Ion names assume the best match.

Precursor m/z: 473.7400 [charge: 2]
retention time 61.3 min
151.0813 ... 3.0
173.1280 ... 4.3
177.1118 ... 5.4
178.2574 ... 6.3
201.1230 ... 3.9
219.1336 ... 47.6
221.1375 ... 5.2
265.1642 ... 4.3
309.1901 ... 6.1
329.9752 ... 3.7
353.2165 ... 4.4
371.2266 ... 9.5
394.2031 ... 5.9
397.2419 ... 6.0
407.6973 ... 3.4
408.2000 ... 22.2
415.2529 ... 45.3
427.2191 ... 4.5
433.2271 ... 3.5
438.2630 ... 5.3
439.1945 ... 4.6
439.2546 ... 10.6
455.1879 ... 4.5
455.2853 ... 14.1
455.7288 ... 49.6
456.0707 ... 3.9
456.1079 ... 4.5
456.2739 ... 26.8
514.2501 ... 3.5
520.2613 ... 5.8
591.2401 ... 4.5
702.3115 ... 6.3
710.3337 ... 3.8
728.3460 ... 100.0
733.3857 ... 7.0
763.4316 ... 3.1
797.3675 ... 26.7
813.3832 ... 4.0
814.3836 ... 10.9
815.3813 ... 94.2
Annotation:
mz,ion
219.1336,y2 +SL
433.2271,y4 +DV
520.2613,y5 +S
427.2191,b4
514.2501,b5 +S
728.3460,b7 +DV
815.3813,b8 +S
201.1230,y2-H2O
710.3337,b7-H2O
797.3675,b8-H2O
ID: SPLESDVSL - probable, 85% / ETPVSVDSI - outside chance, 10%
Mods: none
Calculated monoisotopic mass: 945.4655 Da
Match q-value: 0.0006
Protein's organism: Homo sapiens
Order taken from the database: S1-E4, D6-V7

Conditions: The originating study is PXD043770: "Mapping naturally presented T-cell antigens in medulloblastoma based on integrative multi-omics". organism=Homo sapiens. Recorded for this sample: material: brain tumor tissue; clinical group: medulloblastoma; extract: HLA class I immunoprecipitation (W6/32). Was there a digestion step? No, the peptides were measured without protease treatment. Note that the data were acquired on Orbitrap Fusion Lumos with CID fragmentation.